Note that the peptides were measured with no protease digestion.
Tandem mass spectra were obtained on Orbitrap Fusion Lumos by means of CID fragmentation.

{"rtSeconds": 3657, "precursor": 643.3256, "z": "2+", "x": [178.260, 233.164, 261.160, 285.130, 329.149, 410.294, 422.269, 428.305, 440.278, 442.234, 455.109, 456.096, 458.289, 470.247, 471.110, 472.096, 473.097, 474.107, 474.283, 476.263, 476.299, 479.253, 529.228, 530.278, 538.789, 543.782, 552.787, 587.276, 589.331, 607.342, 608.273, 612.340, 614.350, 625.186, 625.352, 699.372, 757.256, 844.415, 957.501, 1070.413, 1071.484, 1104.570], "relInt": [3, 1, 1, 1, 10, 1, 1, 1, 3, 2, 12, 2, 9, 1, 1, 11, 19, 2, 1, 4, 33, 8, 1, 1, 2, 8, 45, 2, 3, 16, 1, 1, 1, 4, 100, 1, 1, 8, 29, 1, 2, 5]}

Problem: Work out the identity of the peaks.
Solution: 329.149 = y2 +FY, 442.234 = y3 +L, 612.340 = y5 +GL, 699.372 = y6 +S, 587.276 = b5, 844.415 = b8 +SGL, 957.501 = b9 +L, 479.253 = b9++, 1104.570 = b10 +F, 552.787 = b10++, 470.247 = b9-H2O++, 543.782 = b10-H2O++

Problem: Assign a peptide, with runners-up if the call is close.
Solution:
1. RTEAESGLLFY [almost certain]

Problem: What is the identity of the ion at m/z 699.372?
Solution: Peak m/z 699.372 -> y6: the last 6 residues (SGLLFY), charge 1+.

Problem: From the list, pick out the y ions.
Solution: y2, y3, y5 and y6.

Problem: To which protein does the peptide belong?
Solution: Laminin subunit alpha-2 (LAMA2, P24043), residues 2794 to 2804.